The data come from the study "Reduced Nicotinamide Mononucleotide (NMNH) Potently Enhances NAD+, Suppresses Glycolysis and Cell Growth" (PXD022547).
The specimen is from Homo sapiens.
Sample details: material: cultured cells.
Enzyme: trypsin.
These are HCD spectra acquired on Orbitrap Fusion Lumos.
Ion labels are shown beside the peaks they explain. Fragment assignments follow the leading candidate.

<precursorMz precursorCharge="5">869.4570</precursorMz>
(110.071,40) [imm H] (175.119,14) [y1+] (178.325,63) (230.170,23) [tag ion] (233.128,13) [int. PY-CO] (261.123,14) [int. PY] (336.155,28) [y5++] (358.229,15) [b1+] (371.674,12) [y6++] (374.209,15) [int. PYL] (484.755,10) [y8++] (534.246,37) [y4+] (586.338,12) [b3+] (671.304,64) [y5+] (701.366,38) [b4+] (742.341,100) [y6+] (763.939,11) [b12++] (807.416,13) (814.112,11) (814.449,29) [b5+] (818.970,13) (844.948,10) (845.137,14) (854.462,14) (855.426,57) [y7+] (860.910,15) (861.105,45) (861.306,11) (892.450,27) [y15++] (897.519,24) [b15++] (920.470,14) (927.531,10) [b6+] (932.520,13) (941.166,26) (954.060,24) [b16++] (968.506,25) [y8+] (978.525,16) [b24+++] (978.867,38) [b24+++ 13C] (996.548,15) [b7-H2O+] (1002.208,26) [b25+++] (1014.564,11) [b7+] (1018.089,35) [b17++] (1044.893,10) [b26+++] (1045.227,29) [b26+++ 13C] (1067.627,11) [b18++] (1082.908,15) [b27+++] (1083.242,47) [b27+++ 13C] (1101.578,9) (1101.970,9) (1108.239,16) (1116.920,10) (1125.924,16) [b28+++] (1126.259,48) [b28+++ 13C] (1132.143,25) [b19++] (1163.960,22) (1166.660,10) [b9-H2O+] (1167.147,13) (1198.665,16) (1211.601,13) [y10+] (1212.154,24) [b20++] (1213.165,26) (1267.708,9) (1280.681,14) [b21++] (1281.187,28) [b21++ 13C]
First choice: [TMT6plex]-QIDDILSVASVRPAVLQVEC[Carbamidomethyl]HPYLAQNELIAHC[Carbamidomethyl]QAR
Certainty: near certain, 99%
Mods: a TMT 6/10/11-plex tag on the N-terminus, carbamidomethylation on C20 and carbamidomethylation on C33
Formula: C186[13C]4H309N54[15N]O57S2
Calculated mass: 4342.2517 Da
Mass error: -0.7 ppm
Explained intensity: 73%
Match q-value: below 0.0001